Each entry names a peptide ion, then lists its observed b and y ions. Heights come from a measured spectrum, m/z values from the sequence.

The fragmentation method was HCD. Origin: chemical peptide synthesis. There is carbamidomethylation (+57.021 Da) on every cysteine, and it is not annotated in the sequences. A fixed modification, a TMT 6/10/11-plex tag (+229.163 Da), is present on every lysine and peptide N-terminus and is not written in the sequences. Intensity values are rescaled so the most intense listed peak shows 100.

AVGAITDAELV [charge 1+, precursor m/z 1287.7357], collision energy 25
301.207 11 b1
400.276 26 b2
457.297 8 b3
528.334 29 b4
641.418 59 b5
647.325 1 y6
742.466 26 b6
857.493 95 b7
888.467 2 y9
928.530 41 b8
987.536 4 y10
1057.573 95 b9
1170.657 100 b10

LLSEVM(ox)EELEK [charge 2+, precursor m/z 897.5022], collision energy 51
343.254 100 b1
376.276 37 y1
456.338 45 b2
505.318 13 y2
543.370 38 b3
618.402 7 y3
672.413 41 b4
747.445 2 y4
771.481 9 b5
876.488 2 y5

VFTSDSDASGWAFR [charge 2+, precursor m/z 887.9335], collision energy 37
175.119 58 y1
322.187 7 y2
329.239 77 b1
393.224 7 y3
476.307 28 b2
577.355 16 b3
579.304 4 y4
636.325 6 y5
664.387 9 b4
723.357 7 y6
779.414 32 b5
794.394 100 y7
866.446 9 b6
909.421 6 y8
981.473 39 b7
996.453 61 y9
1052.510 8 b8
1111.480 10 y10
1139.542 9 b9
1196.563 25 b10
1198.512 14 y11
1299.560 21 y12
1382.643 4 b11
1446.628 45 y13
1453.680 4 b12
1600.748 8 b13

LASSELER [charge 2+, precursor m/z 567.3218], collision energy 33
175.119 94 y1
304.162 5 y2
343.254 35 b1
414.291 16 b2
417.246 37 y3
501.323 13 b3
588.355 15 b4
633.320 7 y5
717.398 100 b5
720.352 17 y6
791.389 53 y7
830.482 46 b6
959.525 56 b7

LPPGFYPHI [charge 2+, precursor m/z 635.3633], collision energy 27
269.161 18 y2
343.254 54 b1
366.214 100 y3
440.307 3 b2
464.240 5 y8^2
529.277 7 y4
569.816 73 b8^2
594.381 5 b4
733.367 2 y6
741.450 30 b5
830.420 2 y7
904.513 77 b6
927.472 30 y8
1001.566 2 b7

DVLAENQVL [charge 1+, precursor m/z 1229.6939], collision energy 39
345.197 100 b1
444.266 75 b2
557.350 59 b3
628.387 29 b4
757.429 16 b5
871.472 10 b6
999.531 4 b7

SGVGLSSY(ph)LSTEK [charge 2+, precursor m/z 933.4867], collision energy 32
317.202 30 b1
374.224 29 b2
376.276 100 y1
473.292 58 b3
505.318 31 y2
530.314 37 b4
606.366 22 y3
643.398 57 b5
693.398 34 y4
730.430 25 b6
806.482 15 y5
817.462 11 b7
1049.512 8 y6
1060.491 7 b8
1136.544 23 y7
1173.575 16 b9
1223.576 44 y8
1336.660 8 y9
1393.681 37 y10
1490.698 15 b12
1549.771 12 y12

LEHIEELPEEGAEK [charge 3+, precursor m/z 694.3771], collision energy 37
305.182 47 b3^2
343.254 6 b1
361.724 23 b4^2
376.276 34 y1
426.245 78 b5^2
472.297 36 b2
490.766 99 b6^2
494.761 17 y7^2
505.318 28 y2
547.308 12 b7^2
551.303 1 y8^2
576.355 16 y3
595.835 1 b8^2
609.356 100 b3
633.377 53 y4
722.440 21 b4
762.419 38 y5
851.482 19 b5
891.462 20 y6
980.525 38 b6
988.515 55 y7
1093.609 12 b7
1101.599 2 y8
1230.641 1 y9

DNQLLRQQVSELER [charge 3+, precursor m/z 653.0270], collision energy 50
175.119 100 y1
304.162 16 y2
345.197 33 b1
417.246 14 y3
459.240 37 b2
485.288 5 b6^2
546.288 6 y4
549.317 7 b7^2
587.299 72 b3
613.346 11 b8^2
633.320 13 y5
662.880 4 b9^2
700.383 31 b4
706.396 3 b10^2
732.389 10 y6
813.467 15 b5
860.447 8 y7
988.506 6 y8
1097.626 2 b7

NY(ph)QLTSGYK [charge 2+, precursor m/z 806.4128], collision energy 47
344.213 100 b1
376.276 46 y1
539.339 11 y2
587.243 34 b2
596.361 14 y3
683.393 13 y4
715.301 33 b3
784.440 9 y5
828.385 6 b4
897.524 3 y6

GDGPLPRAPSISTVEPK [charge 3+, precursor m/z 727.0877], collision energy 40
237.168 3 y2^2
287.192 5 b1
376.276 41 y1
402.219 51 b2
459.240 16 b3
461.769 18 b7^2
473.328 100 y2
497.288 2 b8^2
556.293 6 b4
589.330 5 b10^2
602.371 15 y3
645.872 3 b11^2
669.377 41 b5
689.388 8 b12^2
701.440 7 y4
707.417 1 y11^2
739.912 15 b13^2
755.943 4 y12^2
766.430 2 b6
789.446 8 b14^2
802.487 6 y5
853.967 15 b15^2
861.012 2 y14^2
889.519 39 y6
902.494 5 b16^2
922.531 2 b7
993.568 2 b8
1089.635 2 y8
1177.653 3 b10
1186.688 6 y9
1257.725 3 y10
1478.816 3 b13
1577.885 2 b14
1623.963 4 y13
1706.927 4 b15

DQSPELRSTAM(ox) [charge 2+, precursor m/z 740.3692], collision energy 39
166.053 16 y1
237.090 10 y2
345.197 100 b1
425.170 4 y4
473.256 41 b2
528.288 31 b7^2
560.288 65 b3
571.804 5 b8^2
622.328 12 b9^2
657.341 4 b4
657.846 10 b10^2
694.355 7 y6
786.383 86 b5
899.467 25 b6
920.451 3 y8

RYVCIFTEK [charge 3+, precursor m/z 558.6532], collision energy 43
193.639 29 b1^2
275.171 16 b2^2
303.687 2 y3^2
324.705 17 b3^2
376.276 100 y1
386.271 22 b1
404.720 100 b4^2
461.263 25 b5^2
505.318 70 y2
534.797 17 b6^2
549.335 8 b2
563.312 5 y7^2
585.321 6 b7^2
606.366 83 y3
648.403 14 b3
649.842 3 b8^2
753.434 39 y4
808.434 16 b4
866.518 5 y5
921.518 8 b5
1026.549 3 y6
1068.586 3 b6
1125.618 2 y7
1298.677 2 b8

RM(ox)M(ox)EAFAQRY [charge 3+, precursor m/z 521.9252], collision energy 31
182.081 29 y1
193.639 13 b1^2
267.157 6 b2^2
338.182 10 y2
466.241 30 y3
514.249 13 b6^2
537.278 64 y4
613.797 19 b8^2
684.346 100 y5
755.383 87 y6
884.426 34 y7
1031.462 13 y8